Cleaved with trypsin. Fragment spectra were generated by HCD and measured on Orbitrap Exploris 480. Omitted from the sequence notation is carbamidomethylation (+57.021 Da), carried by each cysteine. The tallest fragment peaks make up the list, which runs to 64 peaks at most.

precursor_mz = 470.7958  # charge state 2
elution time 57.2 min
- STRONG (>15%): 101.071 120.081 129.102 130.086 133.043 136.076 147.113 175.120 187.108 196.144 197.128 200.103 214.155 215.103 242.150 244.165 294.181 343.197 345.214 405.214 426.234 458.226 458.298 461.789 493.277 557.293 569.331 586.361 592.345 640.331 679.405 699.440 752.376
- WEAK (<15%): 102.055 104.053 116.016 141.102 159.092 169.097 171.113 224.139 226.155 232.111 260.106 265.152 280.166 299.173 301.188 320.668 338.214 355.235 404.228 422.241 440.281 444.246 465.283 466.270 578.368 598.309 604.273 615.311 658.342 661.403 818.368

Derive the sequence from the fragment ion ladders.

The precursor sits at m/z 470.7958 with charge 2+, so the neutral mass is 939.577 Da.

Reading from the C-terminal end, the y series starts at water plus a proton (19.018):
y1 147.113: +128.095 = K
y2 244.165: +97.052 = P
y3 345.214: +101.049 = T
y4 458.298: +113.084 = L/I
y5 586.361: +128.063 = Q
y6 699.440: +113.079 = L/I
Subtracting the last y ion from MH+: 241.14 = a gap that could be L/I + Q

We read the b series from the N-terminus, starting from a proton (1.007):
b2 242.150: +241.143 = a gap that could be L/I + Q
b3 355.235: +113.085 = L/I

Partial sequence: <gap 241.143>LQLTPK. Read L as L or I.

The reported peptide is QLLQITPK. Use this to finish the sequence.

QL accounts for the 241.143 gap (calc. 241.143).
The whole peptide comes to 939.575 Da, against 939.577 measured.

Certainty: almost certain
Annotated peaks:
244.165,y2
129.102,y1-H2O
461.789,prec-H2O++
699.440,y6
147.113,y1
101.071,a1
345.214,y3
214.155,a2
586.361,y5
242.150,b2
569.331,y5-NH3
458.298,y4
130.086,y1-NH3
224.139,b2-H2O
226.155,y2-H2O
465.283,b4-H2O
355.235,b3
578.368,b5-H2O
466.270,b4-NH3
Probable co-eluting peptide: DVKDVTCVAQFK [z=3] - b2 215.103, y2 294.181, b3 343.197, y3 422.241, b4 458.226, y4 493.277, b5 557.293, y5 592.345, b6 658.342, y6 752.376, b7 818.368